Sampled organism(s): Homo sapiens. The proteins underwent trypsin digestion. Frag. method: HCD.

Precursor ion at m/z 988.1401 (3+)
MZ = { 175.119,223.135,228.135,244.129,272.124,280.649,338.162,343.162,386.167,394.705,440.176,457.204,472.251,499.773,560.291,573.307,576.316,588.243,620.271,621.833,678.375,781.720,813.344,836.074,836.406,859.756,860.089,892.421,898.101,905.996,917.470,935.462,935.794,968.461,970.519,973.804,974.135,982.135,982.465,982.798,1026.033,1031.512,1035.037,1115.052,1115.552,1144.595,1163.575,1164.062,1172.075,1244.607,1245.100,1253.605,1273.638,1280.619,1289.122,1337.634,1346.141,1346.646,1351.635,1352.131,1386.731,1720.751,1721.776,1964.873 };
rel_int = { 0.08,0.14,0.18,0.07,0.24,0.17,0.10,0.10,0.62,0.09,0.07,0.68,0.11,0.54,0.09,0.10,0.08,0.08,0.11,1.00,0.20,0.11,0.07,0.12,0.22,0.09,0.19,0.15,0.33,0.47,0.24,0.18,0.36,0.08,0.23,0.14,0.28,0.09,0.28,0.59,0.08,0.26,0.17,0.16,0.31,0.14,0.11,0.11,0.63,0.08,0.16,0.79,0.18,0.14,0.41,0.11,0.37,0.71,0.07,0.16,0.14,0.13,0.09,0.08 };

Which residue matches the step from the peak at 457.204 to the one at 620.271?
They sit 163.067 apart, and that matches tyrosine (Y) (residue mass 163.063).

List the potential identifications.
1) (carb)-DINAYNC(cam)EEPTEKLPFPIIDDRNR [0.99]

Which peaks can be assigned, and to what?
175.12 [y(1)], 223.14 [y(3)(2+)], 228.14 [internal-IN], 244.13 [a(2)], 272.12 [b(2)], 280.65 [y(4)(2+)], 338.16 [y(5)(2+)], 386.17 [b(3)], 394.71 [y(6)(2+)], 440.18 [b(4)-17], 457.20 [b(4)], 499.77 [y(8)(2+)], 560.29 [y(4)], 573.31 [y(9)(2+)], 620.27 [b(5)], 621.83 [y(10)(2+)], 678.38 [y(11)(2+)], 859.76 [y(21)(3+)], 860.09 [y(21)(3+) iso1], 906.00 [y(15)(2+)], 935.46 [y(23)(3+)], 935.79 [y(23)(3+) iso1], 970.52 [y(16)(2+)], 982.14 [precursor-18(3+)], 982.47 [precursor-17(3+)], 982.80 [precursor-17(3+) iso1], 1026.03 [y(17)-18(2+)], 1035.04 [y(17)(2+)], 1115.05 [y(18)(2+)], 1115.55 [y(18)(2+) iso1], 1172.08 [y(19)(2+)], 1244.61 [y(20)-18(2+)], 1245.10 [y(20)-17(2+)], 1253.61 [y(20)(2+)], 1280.62 [y(21)-17(2+)], 1289.12 [y(21)(2+)], 1337.63 [b(22)(2+)], 1346.14 [y(22)(2+)], 1346.65 [y(22)(2+) iso1], 1720.75 [b(14)], 1964.87 [b(16)]